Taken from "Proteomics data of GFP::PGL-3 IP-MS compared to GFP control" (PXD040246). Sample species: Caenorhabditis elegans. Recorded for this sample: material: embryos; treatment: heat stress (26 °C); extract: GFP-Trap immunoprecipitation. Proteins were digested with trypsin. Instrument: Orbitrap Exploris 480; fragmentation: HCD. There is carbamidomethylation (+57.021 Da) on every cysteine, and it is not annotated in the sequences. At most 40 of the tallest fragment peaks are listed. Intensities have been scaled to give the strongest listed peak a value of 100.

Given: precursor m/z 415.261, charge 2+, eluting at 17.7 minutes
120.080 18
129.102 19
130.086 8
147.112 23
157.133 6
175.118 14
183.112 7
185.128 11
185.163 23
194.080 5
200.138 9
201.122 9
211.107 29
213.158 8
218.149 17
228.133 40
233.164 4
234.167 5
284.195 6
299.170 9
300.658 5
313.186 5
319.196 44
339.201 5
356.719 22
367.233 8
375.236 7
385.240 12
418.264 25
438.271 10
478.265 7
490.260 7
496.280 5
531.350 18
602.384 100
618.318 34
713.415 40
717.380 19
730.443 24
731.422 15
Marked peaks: y1 at 147.112, y2 at 218.149, y3 at 319.196, y4 at 418.264, y5 at 531.350, y6 at 602.384, y7 at 730.443, b2 at 228.133, b3 at 299.170, y1-18 at 129.102, y1-17 at 130.086, y2-17 at 201.122, y7-17 at 713.415, y7-18^2 at 356.719, b2-17 at 211.107, a2 at 200.138, AI-28 internal at 157.133, AI internal at 185.128, IV-28 internal at 185.163, IV internal at 213.158, AIV internal at 284.195, QAI internal at 313.186, AIVT internal at 385.240
Top hit: VQAIVTAK
Assignment confidence: secure, 99%
Mods: none; Intensity explained: 74%; Bond coverage: 7 of 7; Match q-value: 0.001; Protein match: 4Fe-4S ferredoxin-type domain-containing protein (cid-1, Q09409); Protein positions: 1106-1113; Protein's organism: Caenorhabditis elegans; Measured neutral mass: 828.507 Da